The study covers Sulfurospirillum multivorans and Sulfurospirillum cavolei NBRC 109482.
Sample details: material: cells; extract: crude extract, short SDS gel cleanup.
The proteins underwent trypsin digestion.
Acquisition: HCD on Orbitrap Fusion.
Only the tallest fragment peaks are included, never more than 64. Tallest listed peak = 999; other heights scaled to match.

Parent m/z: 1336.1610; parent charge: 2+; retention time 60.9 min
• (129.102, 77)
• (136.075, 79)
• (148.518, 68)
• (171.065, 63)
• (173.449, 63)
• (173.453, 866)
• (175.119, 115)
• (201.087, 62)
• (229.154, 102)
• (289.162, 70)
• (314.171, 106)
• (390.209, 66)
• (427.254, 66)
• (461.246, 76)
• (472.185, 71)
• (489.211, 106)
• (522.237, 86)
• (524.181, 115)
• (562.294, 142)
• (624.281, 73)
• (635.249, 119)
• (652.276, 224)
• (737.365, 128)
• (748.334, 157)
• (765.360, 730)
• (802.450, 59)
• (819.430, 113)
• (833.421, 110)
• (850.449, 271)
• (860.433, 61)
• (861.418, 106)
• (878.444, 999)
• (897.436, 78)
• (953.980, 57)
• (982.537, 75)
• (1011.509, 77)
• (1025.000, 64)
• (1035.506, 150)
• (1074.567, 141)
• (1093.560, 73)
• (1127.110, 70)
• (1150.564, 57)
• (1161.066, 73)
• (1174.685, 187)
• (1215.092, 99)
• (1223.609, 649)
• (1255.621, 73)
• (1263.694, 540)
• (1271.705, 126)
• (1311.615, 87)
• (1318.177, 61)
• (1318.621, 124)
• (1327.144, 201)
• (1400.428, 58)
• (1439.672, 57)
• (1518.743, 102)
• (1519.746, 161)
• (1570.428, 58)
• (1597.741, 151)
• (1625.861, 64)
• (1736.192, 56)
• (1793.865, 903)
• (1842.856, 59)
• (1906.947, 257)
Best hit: KDNMYILPVGTQFESEGTVTATNR
Confidence: 0.99
Competing matches: none
Mods: none; Calculated mass: 2670.2959 Da; Explained intensity: 57%; Cleavages seen: 14 of 23; Protein: Formate dehydrogenase, catalytic subunit alpha FdhA (fdhA3, A0AA86AQU3); Location: 506-529; Species: Sulfurospirillum multivorans; Measured neutral mass: 2670.307 Da
Ions assigned:
• (129.102, 77) n/a
• (136.075, 79) imm Y
• (148.518, 68) n/a
• (171.065, 63) n/a
• (173.449, 63) n/a
• (173.453, 866) n/a
• (175.119, 115) y1
• (201.087, 62) n/a
• (229.154, 102) n/a
• (289.162, 70) y2
• (314.171, 106) n/a
• (390.209, 66) y3
• (427.254, 66) n/a
• (461.246, 76) y4
• (472.185, 71) b4-NH3
• (489.211, 106) b4
• (522.237, 86) NMYI internal
• (524.181, 115) DNMY internal
• (562.294, 142) y5
• (624.281, 73) a5
• (635.249, 119) b5-NH3
• (652.276, 224) b5
• (737.365, 128) a6
• (748.334, 157) b6-NH3
• (765.360, 730) b6
• (802.450, 59) n/a
• (819.430, 113) y8
• (833.421, 110) n/a
• (850.449, 271) a7
• (860.433, 61) b7-H2O
• (861.418, 106) b7-NH3
• (878.444, 999) b7
• (897.436, 78) y17++
• (953.980, 57) y18++
• (982.537, 75) n/a
• (1011.509, 77) n/a
• (1025.000, 64) n/a
• (1035.506, 150) y10
• (1074.567, 141) b9
• (1093.560, 73) n/a
• (1127.110, 70) n/a
• (1150.564, 57) n/a
• (1161.066, 73) n/a
• (1174.685, 187) n/a
• (1215.092, 99) n/a
• (1223.609, 649) n/a
• (1255.621, 73) n/a
• (1263.694, 540) n/a
• (1271.705, 126) n/a
• (1311.615, 87) y12
• (1318.177, 61) n/a
• (1318.621, 124) n/a
• (1327.144, 201) p-H2O++
• (1400.428, 58) n/a
• (1439.672, 57) y13
• (1518.743, 102) n/a
• (1519.746, 161) n/a
• (1570.428, 58) n/a
• (1597.741, 151) y15
• (1625.861, 64) n/a
• (1736.192, 56) n/a
• (1793.865, 903) y17
• (1842.856, 59) n/a
• (1906.947, 257) y18